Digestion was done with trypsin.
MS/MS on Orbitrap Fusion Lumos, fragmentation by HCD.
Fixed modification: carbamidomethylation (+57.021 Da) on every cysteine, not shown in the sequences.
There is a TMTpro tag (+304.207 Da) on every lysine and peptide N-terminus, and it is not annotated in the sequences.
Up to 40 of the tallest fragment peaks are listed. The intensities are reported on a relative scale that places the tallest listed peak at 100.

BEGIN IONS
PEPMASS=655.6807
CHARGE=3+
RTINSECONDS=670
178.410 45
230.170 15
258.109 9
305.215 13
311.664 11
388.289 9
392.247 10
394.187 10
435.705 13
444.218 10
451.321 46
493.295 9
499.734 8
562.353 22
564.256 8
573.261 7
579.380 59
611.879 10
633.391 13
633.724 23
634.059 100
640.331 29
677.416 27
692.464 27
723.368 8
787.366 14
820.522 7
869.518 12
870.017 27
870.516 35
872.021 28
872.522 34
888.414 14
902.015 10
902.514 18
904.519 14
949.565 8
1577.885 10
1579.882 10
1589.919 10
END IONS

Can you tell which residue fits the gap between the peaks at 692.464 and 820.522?
They sit 128.058 apart, and that matches glutamine (Q) (residue mass 128.059).

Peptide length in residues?
11 amino acid residues.

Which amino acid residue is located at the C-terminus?
Lysine, written K.

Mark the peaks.
ion	m/z
y1 +K	451.32
y2 +Q	579.38
y3 +I	692.46
y4 +Q	820.52
y5 +E	949.57
b1 +S	392.25
b2 +T	493.30
b3 +M[Oxidation]	640.33
b4 +M[Oxidation]	787.37
b5 +T	888.41
y2-NH3	562.35
b4-CH4SO	723.37
cleaved tag	305.22

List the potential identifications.
STM[Oxidation]M[Oxidation]TQEQIQK
Est. probability: 99%

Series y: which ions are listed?
y1, y2, y3, y4 and y5.

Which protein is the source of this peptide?
Unconventional myosin-VI (MYO6, Q9UM54), residues 887 to 897.

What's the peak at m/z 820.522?
m/z 820.522: y4, the last 4 residues (QIQK), charge 1+.